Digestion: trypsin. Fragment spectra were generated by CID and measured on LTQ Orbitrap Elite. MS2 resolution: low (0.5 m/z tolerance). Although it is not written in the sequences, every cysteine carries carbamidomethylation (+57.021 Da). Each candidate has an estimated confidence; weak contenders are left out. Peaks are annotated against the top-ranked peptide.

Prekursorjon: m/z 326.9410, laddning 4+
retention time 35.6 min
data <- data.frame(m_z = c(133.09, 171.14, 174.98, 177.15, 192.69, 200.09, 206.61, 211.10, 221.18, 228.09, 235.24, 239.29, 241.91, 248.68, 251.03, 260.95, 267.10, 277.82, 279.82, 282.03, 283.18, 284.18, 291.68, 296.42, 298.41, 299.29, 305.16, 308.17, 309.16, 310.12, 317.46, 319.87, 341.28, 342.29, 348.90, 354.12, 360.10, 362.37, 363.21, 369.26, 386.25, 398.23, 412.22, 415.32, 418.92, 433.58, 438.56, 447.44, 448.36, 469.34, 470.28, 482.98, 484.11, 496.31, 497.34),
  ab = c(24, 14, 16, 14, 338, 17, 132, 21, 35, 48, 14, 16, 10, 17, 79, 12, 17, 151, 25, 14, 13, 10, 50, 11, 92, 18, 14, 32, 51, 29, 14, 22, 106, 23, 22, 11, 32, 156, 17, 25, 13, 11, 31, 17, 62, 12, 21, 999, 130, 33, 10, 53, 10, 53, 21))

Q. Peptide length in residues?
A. Length: 12 residues.

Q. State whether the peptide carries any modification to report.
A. No modifications to list.

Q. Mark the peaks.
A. y4 496.31; y6^2 +NI 362.37; y7^2 +I 418.92; y8^2 +G 447.44; y9^2 +A 482.98; b2 +AR 228.09; b3 +I 341.28; b4^2 +A 206.61; b5 +G 469.34; b7^2 +IN 348.90; b5 M+1 470.28; y4 M+1 497.34

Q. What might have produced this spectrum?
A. ARIAGINIPDHK (near certain, 99%)

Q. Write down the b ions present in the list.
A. b2, b3, b4, b5 and b7.